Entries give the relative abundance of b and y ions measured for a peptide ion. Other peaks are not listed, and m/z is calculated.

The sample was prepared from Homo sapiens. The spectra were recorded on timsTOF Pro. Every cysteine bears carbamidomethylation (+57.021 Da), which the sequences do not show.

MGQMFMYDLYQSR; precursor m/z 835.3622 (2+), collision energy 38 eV
262.151	55	y2
317.128	100	b3
390.210	58	y3
448.168	55	b4
553.273	59	y4
595.237	67	b5
666.357	61	y5
726.277	64	b6
781.384	42	y6
889.341	37	b7
944.447	66	y7
1075.488	37	y8
1222.556	50	y9
1353.597	25	y10

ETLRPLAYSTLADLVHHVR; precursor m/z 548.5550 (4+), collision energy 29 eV
274.187	31	y2
274.656	33	y4++
324.190	39	y5++
355.713	18	b6++
380.732	13	y6++
391.232	23	b7++
411.246	47	y3
438.246	34	y7++
472.764	30	b8++
473.764	49	y8++
500.283	24	b4
530.307	31	y9++
548.305	81	y4
580.830	19	y10++
597.336	14	b5
623.346	16	b11++
624.346	49	y11++
647.374	42	y5
658.864	19	b12++
705.878	15	y12++
710.420	5	b6
741.397	13	y13++
760.458	17	y6
781.457	100	b7
846.465	13	y15++
875.485	19	y7
944.520	46	b8
946.522	29	y8
1031.552	13	b9
1031.581	5	y18++
1059.606	18	y9
1132.600	10	b10
1160.653	16	y10
1247.686	9	y11

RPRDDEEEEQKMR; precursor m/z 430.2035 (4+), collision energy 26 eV
263.148	91	b4++
281.660	39	y4++
306.159	37	y2
320.662	100	b5++
385.183	58	b6++
434.254	36	y3
449.704	39	b7++
514.226	31	b8++
562.313	32	y4
578.747	23	b9++
772.344	41	b12++
949.441	11	y7

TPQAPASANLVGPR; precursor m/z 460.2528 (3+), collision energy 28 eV
272.172	50	y2
327.166	45	b3
329.193	63	y3
398.203	55	b4
428.262	100	y4
495.256	26	b5
541.346	70	y5
566.293	67	b6
653.325	36	b7
655.389	44	y6
724.362	25	b8
726.426	40	y7
813.458	50	y8
838.405	39	b9

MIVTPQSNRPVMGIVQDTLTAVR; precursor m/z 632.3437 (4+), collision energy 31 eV
245.132	32	b2
445.248	19	b4
446.272	100	y4
452.248	27	y8++
514.271	67	b9++
559.356	5	y5
660.404	41	y6
706.363	33	b13++
775.431	41	y7
871.434	23	b8
903.489	35	y8
984.506	25	b18++
1002.558	29	y9
1027.535	30	b9
1041.560	15	y19++
1115.642	29	y10
1172.663	22	y11